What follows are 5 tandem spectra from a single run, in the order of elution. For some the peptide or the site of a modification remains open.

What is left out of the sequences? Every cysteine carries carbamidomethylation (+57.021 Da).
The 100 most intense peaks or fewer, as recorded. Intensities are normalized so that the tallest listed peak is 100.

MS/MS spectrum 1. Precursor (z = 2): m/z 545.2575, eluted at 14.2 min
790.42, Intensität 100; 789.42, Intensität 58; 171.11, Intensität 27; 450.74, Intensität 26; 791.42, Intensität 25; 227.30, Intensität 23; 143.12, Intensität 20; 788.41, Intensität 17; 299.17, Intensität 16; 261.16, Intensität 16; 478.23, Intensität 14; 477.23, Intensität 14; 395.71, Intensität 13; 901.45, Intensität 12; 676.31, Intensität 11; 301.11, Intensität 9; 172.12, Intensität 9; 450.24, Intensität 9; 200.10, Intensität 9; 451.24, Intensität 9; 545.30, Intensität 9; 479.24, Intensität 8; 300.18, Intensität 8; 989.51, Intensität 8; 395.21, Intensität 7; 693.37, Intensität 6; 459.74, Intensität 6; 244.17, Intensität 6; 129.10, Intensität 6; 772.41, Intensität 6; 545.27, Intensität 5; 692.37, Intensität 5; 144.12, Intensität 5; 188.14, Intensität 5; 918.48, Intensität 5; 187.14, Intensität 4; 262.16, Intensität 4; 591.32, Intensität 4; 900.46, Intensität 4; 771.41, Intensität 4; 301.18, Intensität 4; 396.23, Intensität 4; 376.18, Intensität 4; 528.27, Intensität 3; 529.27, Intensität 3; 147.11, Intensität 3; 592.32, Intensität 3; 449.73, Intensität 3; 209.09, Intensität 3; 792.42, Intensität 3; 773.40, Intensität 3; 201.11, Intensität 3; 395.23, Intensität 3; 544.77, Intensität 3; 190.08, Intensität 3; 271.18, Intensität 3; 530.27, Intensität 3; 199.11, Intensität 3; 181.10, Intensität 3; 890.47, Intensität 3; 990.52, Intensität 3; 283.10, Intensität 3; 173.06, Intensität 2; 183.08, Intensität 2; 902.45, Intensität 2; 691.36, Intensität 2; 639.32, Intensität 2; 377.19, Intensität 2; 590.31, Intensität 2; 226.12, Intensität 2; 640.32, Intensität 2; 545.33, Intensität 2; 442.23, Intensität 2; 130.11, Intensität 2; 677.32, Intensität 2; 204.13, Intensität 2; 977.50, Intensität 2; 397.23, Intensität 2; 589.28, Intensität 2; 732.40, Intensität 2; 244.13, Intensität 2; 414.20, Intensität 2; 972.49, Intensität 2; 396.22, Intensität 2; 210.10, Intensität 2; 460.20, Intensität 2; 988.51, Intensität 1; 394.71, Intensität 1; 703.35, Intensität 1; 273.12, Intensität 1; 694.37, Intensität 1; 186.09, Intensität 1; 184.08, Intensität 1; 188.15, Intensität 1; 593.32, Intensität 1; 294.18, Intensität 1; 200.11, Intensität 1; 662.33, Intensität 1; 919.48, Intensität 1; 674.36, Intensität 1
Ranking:
1. DGQERNWGK, fairly high
Formula: C45H68N16O16
Mass error: +0.5 ppm
Species: Homo sapiens
Neutral mass: 1088.500 Da
What each peak is:
| m/z | ion |
|---|---|
| 129.10 | y1-H2O+ |
| 147.11 | y1+ |
| 173.06 | b2+ |
| 204.13 | y2+ |
| 273.12 | a3+ |
| 283.10 | b3-H2O+ |
| 301.11 | b3+ |
Looks chimeric with: VAQPTITDNK [z=2] - b2+ 171.11, y2+ 261.16, b3+ 299.17, y3+ 376.18, y4+ 477.23, y5+ 590.31, y6+ 691.36, y7+ 788.41

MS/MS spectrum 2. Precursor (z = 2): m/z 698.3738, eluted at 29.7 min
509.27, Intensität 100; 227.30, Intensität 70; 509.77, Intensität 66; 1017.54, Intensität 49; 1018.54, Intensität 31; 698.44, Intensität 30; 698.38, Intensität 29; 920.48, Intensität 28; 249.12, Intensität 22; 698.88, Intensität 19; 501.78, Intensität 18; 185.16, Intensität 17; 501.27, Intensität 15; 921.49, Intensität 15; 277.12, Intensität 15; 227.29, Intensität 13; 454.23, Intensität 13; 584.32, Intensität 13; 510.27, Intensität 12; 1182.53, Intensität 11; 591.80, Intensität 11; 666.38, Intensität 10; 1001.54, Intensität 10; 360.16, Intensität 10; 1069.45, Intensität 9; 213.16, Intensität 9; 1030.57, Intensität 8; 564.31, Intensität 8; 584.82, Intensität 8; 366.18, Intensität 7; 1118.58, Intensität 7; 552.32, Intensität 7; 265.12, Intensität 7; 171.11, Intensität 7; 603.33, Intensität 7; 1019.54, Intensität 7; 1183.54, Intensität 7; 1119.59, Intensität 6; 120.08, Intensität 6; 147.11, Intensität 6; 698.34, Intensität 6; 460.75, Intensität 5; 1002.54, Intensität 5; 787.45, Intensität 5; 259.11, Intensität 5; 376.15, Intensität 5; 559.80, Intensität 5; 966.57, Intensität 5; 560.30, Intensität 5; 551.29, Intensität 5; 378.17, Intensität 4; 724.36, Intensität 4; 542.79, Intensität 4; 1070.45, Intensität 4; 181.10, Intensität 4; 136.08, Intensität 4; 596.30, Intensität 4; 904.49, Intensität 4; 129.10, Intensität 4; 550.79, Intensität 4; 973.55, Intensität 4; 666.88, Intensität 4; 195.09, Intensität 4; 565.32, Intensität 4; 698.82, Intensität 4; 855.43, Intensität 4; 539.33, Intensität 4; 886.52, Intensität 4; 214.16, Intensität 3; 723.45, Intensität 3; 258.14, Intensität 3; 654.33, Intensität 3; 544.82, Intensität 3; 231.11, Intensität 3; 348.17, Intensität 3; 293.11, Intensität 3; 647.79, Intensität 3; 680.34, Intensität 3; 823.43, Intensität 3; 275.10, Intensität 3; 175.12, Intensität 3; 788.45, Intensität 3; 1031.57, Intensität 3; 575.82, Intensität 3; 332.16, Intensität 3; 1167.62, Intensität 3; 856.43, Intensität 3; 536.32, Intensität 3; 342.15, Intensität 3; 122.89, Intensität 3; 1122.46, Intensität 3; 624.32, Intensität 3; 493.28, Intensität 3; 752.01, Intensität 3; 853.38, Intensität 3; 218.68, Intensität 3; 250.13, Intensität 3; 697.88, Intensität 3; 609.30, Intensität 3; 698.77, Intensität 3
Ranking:
1. VEHGSVALPAIM[Oxidation]R, fairly high
Formula: C60H102N18O18S
Mass error: -0.7 ppm
Species: Homo sapiens
Neutral mass: 1394.733 Da
What each peak is:
| m/z | ion |
|---|---|
| 175.12 | y1+ |
| 348.17 | b3-H2O+ |
| 366.18 | b3+ |
| 539.33 | y5-CH4SO+ |
| 552.32 | y11-CH4SO++ |
| 584.32 | y11++ |
| 584.82 | y11++ isotope |
| 603.33 | y5+ |
| 609.30 | b6+ |
| 666.38 | parent-CH4SO++ |
| 666.88 | parent-CH4SO++ isotope |
| 680.34 | b7+ |
| 698.38 | parent++ |
| 723.45 | y7-CH4SO+ |
| 787.45 | y7+ |
| 788.45 | y7+ isotope |
| 886.52 | y8+ |
| 966.57 | y10-CH4SO+ |
| 973.55 | y9+ |
| 1030.57 | y10+ |
| 1031.57 | y10+ isotope |
| 1167.62 | y11+ |

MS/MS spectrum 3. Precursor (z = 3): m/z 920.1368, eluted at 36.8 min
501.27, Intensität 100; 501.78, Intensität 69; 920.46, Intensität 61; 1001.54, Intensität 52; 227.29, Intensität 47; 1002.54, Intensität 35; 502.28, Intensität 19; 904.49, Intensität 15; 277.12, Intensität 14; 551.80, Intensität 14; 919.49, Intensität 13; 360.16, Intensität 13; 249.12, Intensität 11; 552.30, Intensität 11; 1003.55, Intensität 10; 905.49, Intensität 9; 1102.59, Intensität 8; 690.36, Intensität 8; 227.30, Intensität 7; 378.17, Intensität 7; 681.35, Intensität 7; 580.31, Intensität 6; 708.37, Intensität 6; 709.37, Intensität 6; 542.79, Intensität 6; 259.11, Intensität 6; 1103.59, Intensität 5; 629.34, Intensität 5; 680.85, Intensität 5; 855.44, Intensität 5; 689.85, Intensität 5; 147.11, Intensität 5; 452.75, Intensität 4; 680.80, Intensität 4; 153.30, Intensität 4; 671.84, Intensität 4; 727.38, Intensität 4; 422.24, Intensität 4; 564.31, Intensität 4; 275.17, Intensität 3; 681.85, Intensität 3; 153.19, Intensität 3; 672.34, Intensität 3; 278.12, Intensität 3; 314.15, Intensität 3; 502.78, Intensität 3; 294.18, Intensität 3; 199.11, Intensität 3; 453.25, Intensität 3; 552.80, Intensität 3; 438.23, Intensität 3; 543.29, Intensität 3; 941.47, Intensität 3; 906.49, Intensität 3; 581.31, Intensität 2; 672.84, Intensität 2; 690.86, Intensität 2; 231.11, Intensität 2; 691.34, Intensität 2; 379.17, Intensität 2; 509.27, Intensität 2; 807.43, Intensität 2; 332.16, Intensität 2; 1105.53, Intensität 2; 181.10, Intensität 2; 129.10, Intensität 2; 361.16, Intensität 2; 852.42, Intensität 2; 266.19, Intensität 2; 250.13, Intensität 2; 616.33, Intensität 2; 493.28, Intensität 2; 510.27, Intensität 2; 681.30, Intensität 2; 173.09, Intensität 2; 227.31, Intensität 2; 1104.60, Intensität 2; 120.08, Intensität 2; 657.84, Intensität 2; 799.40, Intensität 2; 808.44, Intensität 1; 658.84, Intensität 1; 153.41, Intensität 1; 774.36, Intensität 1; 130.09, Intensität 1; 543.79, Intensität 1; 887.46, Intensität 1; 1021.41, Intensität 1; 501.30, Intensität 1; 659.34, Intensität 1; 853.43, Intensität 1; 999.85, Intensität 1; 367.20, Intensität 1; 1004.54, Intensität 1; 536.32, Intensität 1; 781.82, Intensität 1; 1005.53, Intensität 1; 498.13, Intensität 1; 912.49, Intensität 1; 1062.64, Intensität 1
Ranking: unidentified
Neutral mass: 2757.389 Da

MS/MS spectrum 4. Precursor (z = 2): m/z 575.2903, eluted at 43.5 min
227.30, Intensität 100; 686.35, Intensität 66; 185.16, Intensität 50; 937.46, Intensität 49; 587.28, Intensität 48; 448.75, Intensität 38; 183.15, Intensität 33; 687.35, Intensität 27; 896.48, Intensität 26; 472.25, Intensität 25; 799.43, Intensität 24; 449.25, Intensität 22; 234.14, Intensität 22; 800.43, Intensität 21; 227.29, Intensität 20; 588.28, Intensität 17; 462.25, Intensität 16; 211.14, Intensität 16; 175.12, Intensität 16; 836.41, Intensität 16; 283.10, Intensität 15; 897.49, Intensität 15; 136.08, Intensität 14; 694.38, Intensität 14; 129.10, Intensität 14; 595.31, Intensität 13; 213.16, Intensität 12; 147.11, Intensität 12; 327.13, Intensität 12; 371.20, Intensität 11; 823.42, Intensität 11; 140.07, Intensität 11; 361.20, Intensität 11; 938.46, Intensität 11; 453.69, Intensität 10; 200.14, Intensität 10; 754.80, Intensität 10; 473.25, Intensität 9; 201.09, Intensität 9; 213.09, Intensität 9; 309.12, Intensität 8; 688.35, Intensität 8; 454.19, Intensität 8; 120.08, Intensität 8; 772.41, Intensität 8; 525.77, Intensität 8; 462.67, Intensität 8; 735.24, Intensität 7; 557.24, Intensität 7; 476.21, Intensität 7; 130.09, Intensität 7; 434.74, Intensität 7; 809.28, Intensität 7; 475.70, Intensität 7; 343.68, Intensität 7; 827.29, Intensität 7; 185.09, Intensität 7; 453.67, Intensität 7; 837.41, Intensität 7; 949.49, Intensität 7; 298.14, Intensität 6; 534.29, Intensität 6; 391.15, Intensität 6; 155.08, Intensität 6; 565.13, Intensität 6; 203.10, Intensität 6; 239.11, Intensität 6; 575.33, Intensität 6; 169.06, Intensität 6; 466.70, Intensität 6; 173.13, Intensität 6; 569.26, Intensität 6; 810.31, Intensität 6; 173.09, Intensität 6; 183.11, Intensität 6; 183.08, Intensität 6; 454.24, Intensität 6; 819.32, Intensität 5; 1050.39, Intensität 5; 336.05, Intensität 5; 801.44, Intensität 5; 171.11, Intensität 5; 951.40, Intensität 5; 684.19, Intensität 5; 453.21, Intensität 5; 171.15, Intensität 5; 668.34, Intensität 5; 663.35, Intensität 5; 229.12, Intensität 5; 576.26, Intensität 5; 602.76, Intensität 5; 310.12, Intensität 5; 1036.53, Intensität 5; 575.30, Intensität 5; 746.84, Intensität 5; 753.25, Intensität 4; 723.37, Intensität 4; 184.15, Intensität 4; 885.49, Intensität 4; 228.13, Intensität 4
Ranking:
1. EALNM[Oxidation]LTWR, fairly high
Formula: C50H80N14O15S
Mass error: +1.1 ppm
Species: Homo sapiens
Neutral mass: 1148.566 Da
What each peak is:
| m/z | ion |
|---|---|
| 173.09 | a2+ |
| 175.12 | y1+ |
| 183.08 | b2-H2O+ |
| 201.09 | b2+ |
| 361.20 | y2+ |
| 462.25 | y3+ |
| 557.24 | b5-H2O+ |
| 772.41 | y6-CH4SO+ |
| 836.41 | y6+ |
| 837.41 | y6+ isotope |
| 885.49 | y7-CH4SO+ |
| 949.49 | y7+ |

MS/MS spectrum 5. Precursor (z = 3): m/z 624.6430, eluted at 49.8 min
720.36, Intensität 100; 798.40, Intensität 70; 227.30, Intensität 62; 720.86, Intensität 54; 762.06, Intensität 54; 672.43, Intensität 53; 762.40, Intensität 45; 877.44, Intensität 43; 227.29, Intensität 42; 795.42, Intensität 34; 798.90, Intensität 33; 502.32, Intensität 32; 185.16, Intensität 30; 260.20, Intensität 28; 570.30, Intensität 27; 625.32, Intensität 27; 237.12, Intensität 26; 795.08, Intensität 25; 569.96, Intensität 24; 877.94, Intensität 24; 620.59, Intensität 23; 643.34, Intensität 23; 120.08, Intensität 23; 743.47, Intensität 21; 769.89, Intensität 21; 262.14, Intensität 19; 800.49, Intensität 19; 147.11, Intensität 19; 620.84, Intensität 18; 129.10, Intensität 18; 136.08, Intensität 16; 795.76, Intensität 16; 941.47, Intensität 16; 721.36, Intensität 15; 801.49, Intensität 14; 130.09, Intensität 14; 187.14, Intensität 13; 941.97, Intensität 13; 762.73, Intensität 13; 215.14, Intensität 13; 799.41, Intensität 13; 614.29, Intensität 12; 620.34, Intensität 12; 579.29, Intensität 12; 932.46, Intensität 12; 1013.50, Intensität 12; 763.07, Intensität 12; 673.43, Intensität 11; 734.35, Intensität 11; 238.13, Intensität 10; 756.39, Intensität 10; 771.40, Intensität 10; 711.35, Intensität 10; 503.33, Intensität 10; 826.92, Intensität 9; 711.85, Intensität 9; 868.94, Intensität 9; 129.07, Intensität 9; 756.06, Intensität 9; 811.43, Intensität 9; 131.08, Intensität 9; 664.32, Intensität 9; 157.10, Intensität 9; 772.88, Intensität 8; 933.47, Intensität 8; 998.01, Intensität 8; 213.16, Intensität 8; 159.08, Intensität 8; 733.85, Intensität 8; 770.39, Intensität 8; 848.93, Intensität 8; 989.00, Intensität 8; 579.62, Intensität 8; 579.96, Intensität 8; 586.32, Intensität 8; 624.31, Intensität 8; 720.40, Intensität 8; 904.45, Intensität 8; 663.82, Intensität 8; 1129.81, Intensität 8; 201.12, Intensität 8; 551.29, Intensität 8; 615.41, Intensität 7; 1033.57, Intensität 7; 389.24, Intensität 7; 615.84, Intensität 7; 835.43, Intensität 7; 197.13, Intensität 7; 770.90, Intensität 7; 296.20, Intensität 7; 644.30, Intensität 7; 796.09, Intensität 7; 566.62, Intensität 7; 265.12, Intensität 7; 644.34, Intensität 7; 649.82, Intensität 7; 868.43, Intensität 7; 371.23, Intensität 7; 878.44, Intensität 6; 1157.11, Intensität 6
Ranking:
1. VGNPFELDTQQGPQVDK, fairly high
Formula: C81H126N22O29
Mass error: +0.6 ppm
Species: Homo sapiens
Neutral mass: 1870.907 Da
What each peak is:
| m/z | ion |
|---|---|
| 120.08 | imm. F |
| 129.10 | a2+ |
| 130.09 | y1-NH3+ |
| 147.11 | y1+ |
| 157.10 | b2+ |
| 262.14 | y2+ |
| 586.32 | y5+ |
| 643.34 | y6+ |
| 644.30 | b6+ |
| 644.34 | y6+ isotope |
| 771.40 | y7+ |
Looks chimeric with: IVSRPEELREDDVGTGAGLLEIK [z=4] - b2+ 213.16, y2+ 260.20, y3+ 389.24, y4+ 502.32, y5+ 615.41, y6+ 672.43, y7+ 743.47, y8+ 800.49, b7+ 811.43

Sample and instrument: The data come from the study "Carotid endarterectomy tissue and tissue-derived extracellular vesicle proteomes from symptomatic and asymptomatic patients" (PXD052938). Sample species: Homo sapiens. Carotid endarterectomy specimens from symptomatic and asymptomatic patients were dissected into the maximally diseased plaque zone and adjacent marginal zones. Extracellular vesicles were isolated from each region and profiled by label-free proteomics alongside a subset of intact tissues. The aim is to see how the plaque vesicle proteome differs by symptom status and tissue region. The protease used was trypsin. Precursors were fragmented using HCD; instrument: Orbitrap Exploris 480.